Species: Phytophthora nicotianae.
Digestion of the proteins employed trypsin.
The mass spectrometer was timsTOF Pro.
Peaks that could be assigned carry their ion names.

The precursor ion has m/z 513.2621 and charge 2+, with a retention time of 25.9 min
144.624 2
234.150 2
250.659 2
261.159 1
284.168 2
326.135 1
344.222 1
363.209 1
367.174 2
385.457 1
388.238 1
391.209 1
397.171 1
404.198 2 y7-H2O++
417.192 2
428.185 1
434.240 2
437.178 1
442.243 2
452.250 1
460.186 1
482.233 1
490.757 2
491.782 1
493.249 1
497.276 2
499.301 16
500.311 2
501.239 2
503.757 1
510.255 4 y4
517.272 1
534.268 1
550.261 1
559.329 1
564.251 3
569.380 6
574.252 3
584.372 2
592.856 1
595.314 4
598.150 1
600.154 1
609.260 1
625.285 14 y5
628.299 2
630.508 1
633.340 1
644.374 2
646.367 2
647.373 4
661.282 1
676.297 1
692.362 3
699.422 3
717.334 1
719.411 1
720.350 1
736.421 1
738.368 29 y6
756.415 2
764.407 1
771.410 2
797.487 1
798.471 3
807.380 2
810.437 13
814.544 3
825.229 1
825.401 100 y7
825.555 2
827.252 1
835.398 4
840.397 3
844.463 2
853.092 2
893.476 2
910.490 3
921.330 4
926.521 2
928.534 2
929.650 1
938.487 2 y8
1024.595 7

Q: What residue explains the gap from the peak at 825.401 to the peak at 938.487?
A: The two peaks differ by 113.086; this matches leucine or isoleucine (L/I), residue mass 113.084.

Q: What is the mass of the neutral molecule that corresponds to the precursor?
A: Neutral mass = 2 × (m/z − 1.00728) = 1024.510 Da.

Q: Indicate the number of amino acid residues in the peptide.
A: Peptide length = 9 residues.

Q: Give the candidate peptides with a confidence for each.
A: SLSLDEFSK (almost certain, 98%)

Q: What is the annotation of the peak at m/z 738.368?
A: Ion y6 is the peak at m/z 738.368: the last 6 residues (LDEFSK), charge 1+.